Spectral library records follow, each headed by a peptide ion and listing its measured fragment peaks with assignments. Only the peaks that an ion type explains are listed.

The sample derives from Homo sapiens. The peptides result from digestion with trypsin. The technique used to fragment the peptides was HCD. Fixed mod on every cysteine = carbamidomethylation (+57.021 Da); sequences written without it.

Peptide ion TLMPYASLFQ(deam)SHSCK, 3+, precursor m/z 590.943
<pre>
(110.072) 1.8 (Imm-H)
(120.081) 6.0 (Imm-F)
(129.102) 2.8 (y1-18)
(136.075) 11.4 (Imm-Y)
(147.112) 2.5 (y1)
(187.144) 100.0 (a2)
(201.123) 1.5 (int SL)
(207.112) 3.0 (int YA-28)
(215.138) 44.2 (b2)
(225.098) 2.2 (int SH)
(233.128) 27.8 (int PY-28)
(235.107) 1.6 (int YA)
(261.122) 16.7 (int PY)
(332.159) 11.6 (int PYA)
(374.157) 1.6 (y6(2+))
(392.162) 4.8 (int MPY)
(419.190) 3.5 (int PYAS)
(443.229) 2.8 (b4)
(475.885) 2.7 (y12(3+))
(547.749) 3.1 (y9(2+))
(583.268) 4.2 (y10(2+))
(601.238) 1.6 (y5-17)
(664.797) 3.3 (y11(2+))
(704.321) 3.0 (y12-18(2+))
(713.327) 12.5 (y12(2+))
(729.293) 2.4 (y6-18)
(730.282) 5.6 (y6-17)
(747.306) 6.1 (y6)
(764.370) 1.8 (b7)
(778.844) 2.6 (y13(2+))
(779.346) 3.1 (y13(2+) M+1)
(876.371) 1.6 (y7-18)
(894.374) 15.8 (y7)
(1007.460) 6.2 (y8)
(1076.481) 1.8 (y9-18)
(1094.490) 12.5 (y9)
(1147.525) 2.8 (y10-18)
(1165.528) 15.1 (y10)
(1328.592) 4.0 (y11)
</pre>
Certainty: 99%

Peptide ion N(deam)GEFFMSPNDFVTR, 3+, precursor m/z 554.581
<pre>
(102.055) 17.6 (Imm-E)
(104.053) 26.4 (Imm-M)
(120.081) 100.0 (Imm-F)
(173.055) 19.1 (b2)
(173.128) 7.2 (int VT-28)
(175.119) 31.0 (y1)
(184.108) 7.4 (int PN-28)
(201.123) 18.2 (int VT)
(212.102) 21.1 (int PN)
(263.102) 4.9 (int DF)
(276.167) 29.0 (y2)
(277.119) 5.4 (int EF)
(295.143) 9.2 (int FF)
(302.097) 25.0 (b3)
(327.127) 18.2 (int PND)
(375.236) 50.4 (y3)
(416.200) 8.1 (y7-17(2+))
(421.171) 5.6 (a4)
(424.715) 89.8 (y7(2+))
(449.165) 21.7 (b4)
(459.225) 5.6 (y8-18(2+))
(468.230) 6.8 (y8(2+))
(522.305) 42.4 (y4)
(568.241) 14.1 (a5)
(596.232) 21.0 (b5)
(637.331) 47.0 (y5)
(734.359) 15.5 (y6-17)
(751.373) 50.3 (y6)
(831.392) 15.5 (y7-17)
(848.427) 60.2 (y7)
(935.445) 17.9 (y8)
</pre>
Certainty: 99%